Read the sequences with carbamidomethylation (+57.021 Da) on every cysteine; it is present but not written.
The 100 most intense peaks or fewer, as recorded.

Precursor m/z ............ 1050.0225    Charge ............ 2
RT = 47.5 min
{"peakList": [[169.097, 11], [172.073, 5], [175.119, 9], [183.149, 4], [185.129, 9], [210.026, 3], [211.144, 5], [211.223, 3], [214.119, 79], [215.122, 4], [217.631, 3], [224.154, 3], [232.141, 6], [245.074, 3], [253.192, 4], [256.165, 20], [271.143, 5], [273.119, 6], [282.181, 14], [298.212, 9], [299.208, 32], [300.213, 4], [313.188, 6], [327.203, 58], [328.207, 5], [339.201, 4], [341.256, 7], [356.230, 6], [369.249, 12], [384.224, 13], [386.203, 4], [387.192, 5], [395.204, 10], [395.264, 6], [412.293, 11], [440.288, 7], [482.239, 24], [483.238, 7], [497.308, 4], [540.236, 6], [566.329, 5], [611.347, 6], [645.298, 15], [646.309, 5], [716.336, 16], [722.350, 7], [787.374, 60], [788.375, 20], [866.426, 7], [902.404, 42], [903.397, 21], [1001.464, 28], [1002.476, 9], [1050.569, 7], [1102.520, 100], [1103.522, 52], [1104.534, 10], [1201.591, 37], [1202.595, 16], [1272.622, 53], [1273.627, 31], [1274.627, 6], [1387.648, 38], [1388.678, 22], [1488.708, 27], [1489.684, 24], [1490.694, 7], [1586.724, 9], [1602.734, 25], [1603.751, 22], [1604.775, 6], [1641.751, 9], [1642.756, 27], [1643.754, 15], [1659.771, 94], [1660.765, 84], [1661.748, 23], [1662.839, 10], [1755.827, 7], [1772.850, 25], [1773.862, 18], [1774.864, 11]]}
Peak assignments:
int GN: 172.07
y1: 175.12
int AL: 185.13
b3: 214.12
b3 isotope: 215.12
y2: 232.14
int AAL: 256.17
int GNT: 273.12
int ALL: 298.21
a4: 299.21
a4 isotope: 300.21
b4: 327.20
b4 isotope: 328.21
int AALL: 369.25
int LGNT: 386.20
y3: 395.20
a5: 412.29
b5: 440.29
y4: 482.24
y4 isotope: 483.24
b6: 497.31
b7: 611.35
y5: 645.30
y6: 716.34
y7: 787.37
y7 isotope: 788.38
y8: 902.40
y9: 1001.46
y10: 1102.52
y10 isotope: 1103.52
y10 2nd isotope: 1104.53
y11: 1201.59
y11 isotope: 1202.60
y12: 1272.62
y12 isotope: 1273.63
y12 2nd isotope: 1274.63
y13: 1387.65
y14: 1488.71
y15: 1602.73
y15 isotope: 1603.75
y16-18: 1641.75
y16: 1659.77
y16 isotope: 1660.77
y17-17: 1755.83
y17: 1772.85
y17 isotope: 1773.86
y17 2nd isotope: 1774.86
Possible identities:
* AAALLGNTDAVTVDAAYSYGR (99%)
PTMs: none | Calculated mass: 2098.0331 Da | Error: -1.3 ppm | Matched intensity: 79% | Protein: Uncharacterized protein (FUG_LOCUS562294, A0A4U9F5E6) | Protein's organism: Gibberella zeae | Measured neutral mass: 2098.030 Da | Order not shown by the fragments: none

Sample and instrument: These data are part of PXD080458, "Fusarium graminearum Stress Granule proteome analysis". The sample was sourced from Fusarium graminearum. The sample: extract: stress granule-enriched fraction. The enzyme used for digestion was trypsin. Note that the instrument was Q Exactive.